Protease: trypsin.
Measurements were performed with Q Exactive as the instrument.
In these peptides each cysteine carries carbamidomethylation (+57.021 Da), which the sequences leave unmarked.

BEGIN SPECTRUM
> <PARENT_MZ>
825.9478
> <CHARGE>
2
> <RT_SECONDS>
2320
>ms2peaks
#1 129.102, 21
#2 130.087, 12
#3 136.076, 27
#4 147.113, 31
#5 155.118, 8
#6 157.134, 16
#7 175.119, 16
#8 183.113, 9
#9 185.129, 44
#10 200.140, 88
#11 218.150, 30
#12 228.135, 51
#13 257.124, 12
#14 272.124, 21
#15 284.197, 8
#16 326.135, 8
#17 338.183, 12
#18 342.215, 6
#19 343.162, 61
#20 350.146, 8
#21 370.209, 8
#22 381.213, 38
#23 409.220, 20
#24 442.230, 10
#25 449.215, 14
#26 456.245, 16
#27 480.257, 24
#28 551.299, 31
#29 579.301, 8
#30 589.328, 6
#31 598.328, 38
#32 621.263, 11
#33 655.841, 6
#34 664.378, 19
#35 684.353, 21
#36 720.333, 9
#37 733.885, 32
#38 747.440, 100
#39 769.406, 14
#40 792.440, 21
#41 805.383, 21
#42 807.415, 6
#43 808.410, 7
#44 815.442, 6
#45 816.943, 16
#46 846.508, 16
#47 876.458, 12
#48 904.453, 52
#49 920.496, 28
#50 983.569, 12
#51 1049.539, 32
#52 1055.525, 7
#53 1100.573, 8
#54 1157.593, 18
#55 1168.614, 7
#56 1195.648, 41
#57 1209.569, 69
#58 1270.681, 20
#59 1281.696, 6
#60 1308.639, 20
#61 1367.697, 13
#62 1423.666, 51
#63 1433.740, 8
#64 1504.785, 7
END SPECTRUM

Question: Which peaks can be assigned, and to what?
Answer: 747.440 [y_7], 200.140 [y_2-H2O], 343.162 [internal AVGD], 904.453 [b_9], 228.135 [internal AVG], 185.129 [b_2], 1195.648 [y_11], 598.328 [y_11²⁺], 381.213 [y_3], 733.885 [y_14²⁺], 147.113 [y_1], 218.150 [y_2], 136.076 [immonium Y], 129.102 [y_1-H2O], 272.124 [internal VGD], 805.383 [b_8], 684.353 [y_13²⁺], 1270.681 [b_13], 1157.593 [b_12], 816.943 [prec-H2O²⁺], 846.508 [y_8], 456.245 [b_5], 157.134 [a_2], 769.406 [y_15²⁺], 449.215 [internal PDHV], 1367.697 [y_13], 983.569 [y_9], 876.458 [a_9], 130.087 [y_1-NH3], 284.197 [b_3], 350.146 [internal PDH], 579.301 [b_12²⁺], 1433.740 [b_14], 1100.573 [b_11], 1504.785 [b_15], 655.841 [y_12²⁺], 589.328 [y_11-H2O²⁺]

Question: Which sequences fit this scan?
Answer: LAVGDPDHVPVGIYAK
Est. probability: 99%

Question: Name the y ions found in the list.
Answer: y1, y2, y3, y7, y8, y9, y11, y12, y13, y14 and y15.

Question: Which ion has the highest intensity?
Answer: m/z 747.440 is assigned as y_7, that is, the last 7 residues (PVGIYAK), charge 1+.

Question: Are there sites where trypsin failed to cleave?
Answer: No site was missed.

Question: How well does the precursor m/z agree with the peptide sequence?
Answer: Theory gives m/z 825.9461; the error is then +2.0 ppm.